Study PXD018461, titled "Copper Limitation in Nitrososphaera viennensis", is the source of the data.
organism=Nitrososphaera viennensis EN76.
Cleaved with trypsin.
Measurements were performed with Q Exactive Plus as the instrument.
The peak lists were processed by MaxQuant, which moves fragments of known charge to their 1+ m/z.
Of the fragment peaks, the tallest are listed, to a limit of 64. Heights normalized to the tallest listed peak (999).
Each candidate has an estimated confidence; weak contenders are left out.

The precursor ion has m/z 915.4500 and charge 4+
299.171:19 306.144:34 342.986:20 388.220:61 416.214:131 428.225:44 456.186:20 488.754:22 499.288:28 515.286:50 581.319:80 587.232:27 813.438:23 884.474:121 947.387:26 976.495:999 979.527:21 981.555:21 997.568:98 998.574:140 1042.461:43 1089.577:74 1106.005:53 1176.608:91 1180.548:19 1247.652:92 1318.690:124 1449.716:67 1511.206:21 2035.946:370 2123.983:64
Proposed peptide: ATSGVVANLAIYAAFSSPGDWMMAASIPSGGHISHGK
Confidence in the match: high
Other contenders: none found
Modifications: none
Elemental formula: C162H248N44O49S2
Calculated mass: 3657.7708 Da
Backbone bonds with an ion: 13 of 36
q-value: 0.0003
Source protein: Serine hydroxymethyltransferase (glyA, A0A060HMT8)
Protein positions: 109-145
Species: Nitrososphaera viennensis
Neutral mass: 3657.771 Da
Fragment annotation:
299.171 19 internal ANL
306.144 34 internal YAA
342.986 20 unassigned
388.220 61 a(5)
416.214 131 b(5)
428.225 44 y(4)
456.186 20 internal PGDW
488.754 22 y(10)^2+
499.288 28 unassigned
515.286 50 b(6)
581.319 80 unassigned
587.232 27 internal PGDWM
813.438 23 b(9)
884.474 121 b(10)
947.387 26 unassigned
976.495 999 y(10)
979.527 21 unassigned
981.555 21 unassigned
997.568 98 b(11)
998.574 140 unassigned
1042.461 43 unassigned
1089.577 74 y(11)
1106.005 53 unassigned
1176.608 91 y(12)
1180.548 19 unassigned
1247.652 92 y(13)
1318.690 124 y(14)
1449.716 67 y(15)
1511.206 21 unassigned
2035.946 370 y(20)
2123.983 64 unassigned